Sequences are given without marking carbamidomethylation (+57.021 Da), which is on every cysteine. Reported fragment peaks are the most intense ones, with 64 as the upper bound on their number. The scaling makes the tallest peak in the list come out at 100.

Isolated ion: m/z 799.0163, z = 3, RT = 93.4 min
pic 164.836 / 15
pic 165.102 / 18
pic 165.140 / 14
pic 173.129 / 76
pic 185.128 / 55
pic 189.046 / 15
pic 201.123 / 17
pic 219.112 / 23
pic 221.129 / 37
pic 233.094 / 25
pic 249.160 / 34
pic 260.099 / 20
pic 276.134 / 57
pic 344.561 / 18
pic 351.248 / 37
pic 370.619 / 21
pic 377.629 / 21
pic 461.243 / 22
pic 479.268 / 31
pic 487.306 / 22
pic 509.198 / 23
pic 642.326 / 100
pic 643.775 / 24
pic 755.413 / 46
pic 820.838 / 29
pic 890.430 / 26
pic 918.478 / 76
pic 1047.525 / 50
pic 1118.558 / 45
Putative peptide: FQYECGNYSGAAEYLYFFR(+10.01) - 0.90
Formula: C106[13C]6H145N21[15N]4O32S | Error: -0.8 ppm | Bonds covered: 8 of 18 | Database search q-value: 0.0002 | Protein: Eukaryotic translation initiation factor 3 subunit E (EIF3E, P60228) | Residues: 137-155 | Precursor neutral mass: 2394.027 Da | Residues the ladder does not order: F1-Q2, Y3-A11
Matched peaks: 642.326 y4; 918.478 y6; 276.134 b2; 185.128 y1; 1047.525 y7; 755.413 y5; 1118.558 y8; 479.268 y3

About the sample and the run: organism=Homo sapiens. Sample details: strain: HEK293; material: cells; extract: streptavidin pulldown; silac mix: light naive cells vs heavy SBP-tagged eIF4A1-expressing cells. Protein digestion was performed with trypsin. Instrument of acquisition: Q Exactive.